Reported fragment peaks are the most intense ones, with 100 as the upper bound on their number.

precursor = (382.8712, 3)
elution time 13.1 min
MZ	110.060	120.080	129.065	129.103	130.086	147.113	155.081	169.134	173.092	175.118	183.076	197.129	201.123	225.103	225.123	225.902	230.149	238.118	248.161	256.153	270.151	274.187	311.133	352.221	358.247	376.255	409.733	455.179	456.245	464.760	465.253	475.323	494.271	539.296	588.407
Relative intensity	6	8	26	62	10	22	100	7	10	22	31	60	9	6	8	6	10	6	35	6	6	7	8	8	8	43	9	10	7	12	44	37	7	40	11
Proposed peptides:
#1 EAQDDLVKTK: 99%
Modifications: none
Formula: C48H83N13O19
Explained intensity: 51%
Cleavages seen: 7 of 9
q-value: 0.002
Species: Canis lupus
Order taken from the database: E1-Q3
Fragment assignments: y1-H2O+ at 129.103, y1-NH3+ at 130.086, y1+ at 147.113, a2+ at 173.092, b2-H2O+ at 183.076, y2-H2O+ at 230.149, y2+ at 248.161, b3-H2O+ at 311.133, y6++ at 352.221, y3-H2O+ at 358.247, y3+ at 376.255, y7++ at 409.733, y8-H2O++ at 464.760, y8-NH3++ at 465.253, y4+ at 475.323, y5+ at 588.407

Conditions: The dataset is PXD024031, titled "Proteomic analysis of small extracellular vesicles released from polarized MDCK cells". Taxonomy: Canis lupus familiaris. Recorded for this sample: strain: MDCK; material: small extracellular vesicles (100,000 g pellet) from conditioned medium; medium: culture medium without fetal bovine serum. The protein sample was treated with trypsin for digestion. Instrument used: Q Exactive.